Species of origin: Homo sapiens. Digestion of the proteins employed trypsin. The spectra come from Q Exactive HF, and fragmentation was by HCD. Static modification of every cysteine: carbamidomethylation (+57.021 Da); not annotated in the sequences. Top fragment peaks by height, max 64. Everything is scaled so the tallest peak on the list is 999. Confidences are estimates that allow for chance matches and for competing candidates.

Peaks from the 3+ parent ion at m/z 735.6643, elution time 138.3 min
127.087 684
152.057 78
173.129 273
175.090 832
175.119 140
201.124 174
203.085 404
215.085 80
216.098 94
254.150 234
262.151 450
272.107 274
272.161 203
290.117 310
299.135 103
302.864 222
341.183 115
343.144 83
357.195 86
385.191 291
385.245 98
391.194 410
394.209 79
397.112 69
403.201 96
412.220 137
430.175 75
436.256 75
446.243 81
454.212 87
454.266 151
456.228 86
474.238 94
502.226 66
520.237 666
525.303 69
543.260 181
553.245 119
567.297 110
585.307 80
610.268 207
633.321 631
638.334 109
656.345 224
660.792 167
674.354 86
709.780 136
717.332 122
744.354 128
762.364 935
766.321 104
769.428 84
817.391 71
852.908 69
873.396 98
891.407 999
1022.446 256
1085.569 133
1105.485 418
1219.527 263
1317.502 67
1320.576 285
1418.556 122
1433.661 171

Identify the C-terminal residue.
Arginine (R)

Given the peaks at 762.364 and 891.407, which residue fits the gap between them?
Gap of 129.043 observed, consistent with residue mass 129.043 for glutamate (E).

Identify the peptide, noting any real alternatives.
AMSIASILTNT[Phospho]MEELEESR, confident, 99%

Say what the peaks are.
173.129 (internal-SI-CO), 175.090 (a2), 175.119 (y1), 201.124 (internal-SI), 203.085 (b2), 216.098 (internal-TN), 254.150 (internal-SIA-H2O), 262.151 (y2), 272.107 (b3-H2O), 272.161 (internal-SIA), 290.117 (b3), 385.191 (b4-H2O), 385.245 (internal-IASI), 391.194 (y3), 397.112 (internal-TNT[Phospho]), 403.201 (b4), 446.243 (a5), 456.228 (b5-H2O), 474.238 (b5), 502.226 (y4-H2O), 520.237 (y4), 543.260 (b6-H2O), 553.245 (y9-H3PO4^2), 610.268 (y10-H3PO4^2), 633.321 (y5), 656.345 (b7-H2O), 660.792 (y11-H3PO4^2), 674.354 (b7), 709.780 (y11^2), 717.332 (y12-H3PO4^2), 744.354 (y6-H2O), 762.364 (y6), 766.321 (y12^2), 769.428 (b8-H2O), 817.391 (y14-H3PO4^2), 852.908 (y15-H3PO4^2), 873.396 (y7-H2O), 891.407 (y7), 1022.446 (y8), 1085.569 (b11-H3PO4), 1105.485 (y9-H3PO4), 1219.527 (y10-H3PO4), 1317.502 (y10), 1320.576 (y11-H3PO4), 1418.556 (y11), 1433.661 (y12-H3PO4)

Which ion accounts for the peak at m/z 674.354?
The signal at m/z 674.354 corresponds to b7, namely the first 7 residues (AMSIASI), charge 1+.